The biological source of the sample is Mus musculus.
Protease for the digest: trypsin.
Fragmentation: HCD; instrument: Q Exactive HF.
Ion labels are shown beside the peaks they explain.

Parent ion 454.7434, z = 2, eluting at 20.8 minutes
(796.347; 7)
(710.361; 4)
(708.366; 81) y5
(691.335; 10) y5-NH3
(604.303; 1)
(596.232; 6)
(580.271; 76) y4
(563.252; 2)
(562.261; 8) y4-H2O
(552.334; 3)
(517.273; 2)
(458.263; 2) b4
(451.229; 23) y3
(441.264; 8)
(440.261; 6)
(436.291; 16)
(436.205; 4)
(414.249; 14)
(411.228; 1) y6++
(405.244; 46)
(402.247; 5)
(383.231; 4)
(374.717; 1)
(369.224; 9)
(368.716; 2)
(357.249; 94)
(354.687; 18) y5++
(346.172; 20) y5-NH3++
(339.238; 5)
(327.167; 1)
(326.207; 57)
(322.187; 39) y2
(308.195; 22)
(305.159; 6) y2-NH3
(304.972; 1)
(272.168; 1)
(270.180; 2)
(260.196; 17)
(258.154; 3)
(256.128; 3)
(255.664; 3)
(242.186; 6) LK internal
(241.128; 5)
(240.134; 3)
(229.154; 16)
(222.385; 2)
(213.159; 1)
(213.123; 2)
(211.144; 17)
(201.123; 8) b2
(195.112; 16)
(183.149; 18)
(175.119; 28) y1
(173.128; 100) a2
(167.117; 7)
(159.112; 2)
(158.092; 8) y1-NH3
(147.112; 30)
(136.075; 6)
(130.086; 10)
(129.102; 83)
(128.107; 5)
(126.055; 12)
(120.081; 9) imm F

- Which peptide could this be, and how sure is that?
  * SLKEEFR	99%